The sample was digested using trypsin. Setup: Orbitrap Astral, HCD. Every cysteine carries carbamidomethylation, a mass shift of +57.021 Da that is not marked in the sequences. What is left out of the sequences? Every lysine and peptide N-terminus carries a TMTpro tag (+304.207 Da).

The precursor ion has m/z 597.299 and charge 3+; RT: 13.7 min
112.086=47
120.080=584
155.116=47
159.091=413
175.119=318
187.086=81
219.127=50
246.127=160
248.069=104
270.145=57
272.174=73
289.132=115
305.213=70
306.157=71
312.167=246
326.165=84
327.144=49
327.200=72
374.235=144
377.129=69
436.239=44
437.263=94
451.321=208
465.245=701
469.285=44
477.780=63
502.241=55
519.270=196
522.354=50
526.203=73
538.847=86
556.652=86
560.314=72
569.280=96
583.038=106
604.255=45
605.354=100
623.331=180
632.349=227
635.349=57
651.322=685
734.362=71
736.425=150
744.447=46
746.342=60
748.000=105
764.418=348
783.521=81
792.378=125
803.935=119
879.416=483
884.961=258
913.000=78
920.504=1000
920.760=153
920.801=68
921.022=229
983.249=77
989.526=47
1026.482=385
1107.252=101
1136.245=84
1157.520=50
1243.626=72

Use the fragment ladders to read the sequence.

With a charge of 3+, the precursor at m/z 597.299 amounts to 1788.875 Da as a neutral molecule.

y ladder, read from the C-terminal end, beginning with water plus a proton (19.018):
y1 175.119: +156.101 = R
y2 306.157: +131.038 = M
y4 519.270: +213.113 = a gap that fits G + R, or N + V (order open)
y5 632.349: +113.079 = L/I
y6 792.378: +160.029 = C(+57.02)
y7 879.416: +87.038 = S
y8 1026.482: +147.066 = F
Taking the last y ion from MH+ leaves 763.40 = a gap, left open

Start at 1.007 (a proton) and follow the b series from the N-terminus:
b1 465.245: +464.238 = C(+57.02) with the terminal +304.21
b2 651.322: +186.077 = W
b3 764.418: +113.096 = L/I

So far the sequence reads CWLFSCL{213.113}MR, with masses in place of the unread parts. I and L are not distinguished.

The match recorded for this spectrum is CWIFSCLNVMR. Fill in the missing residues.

The gap of 213.113 is NV, calculated 213.111.
The whole peptide comes to 1788.880 Da, against 1788.875 measured.

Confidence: 99%
Fragment assignments: 112.086 imm(R-NH3), 120.080 imm(F), 159.091 imm(W), 175.119 y1, 248.069 internal-SC, 289.132 y2-NH3, 305.213 tag ion, 306.157 y2, 327.200 internal-LNV, 465.245 b1, 502.241 y4-NH3, 519.270 y4, 623.331 a2, 632.349 y5, 651.322 b2, 764.418 b3, 792.378 y6, 879.416 y7, 1026.482 y8